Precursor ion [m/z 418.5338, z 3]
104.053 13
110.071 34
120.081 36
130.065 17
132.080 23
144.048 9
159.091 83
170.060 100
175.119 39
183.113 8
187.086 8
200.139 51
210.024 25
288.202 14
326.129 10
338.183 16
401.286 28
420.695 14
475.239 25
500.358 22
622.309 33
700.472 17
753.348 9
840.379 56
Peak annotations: 175.119 y1, 338.183 y2, 475.239 y3, 622.309 y4, 753.348 y5, 840.379 y6, 420.695 y6^2, 104.053 immonium M, 110.071 immonium H, 120.081 immonium F, 159.091 immonium W
Likeliest peptide: WNISMFHYR, 99%
Calculated monoisotopic mass: 1252.5811 Da
Precursor mass error: -1.3 ppm
Matched intensity: 52%
Protein: L-threonine dehydratase (ilvA-II, Q88CN1)
Residues: 448-456
Order taken from the database: W1-I3

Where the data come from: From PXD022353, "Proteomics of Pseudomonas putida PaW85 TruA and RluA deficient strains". Biological source: Pseudomonas putida KT2440. Recorded for this sample: strain: PaW85 (KT2440 isogenic); material: whole cells; genotype: rluA deletion; medium: M9 glucose + casamino acids; time: mid-log phase. The protease used was trypsin. The experiment used LTQ Orbitrap XL as its mass spectrometer.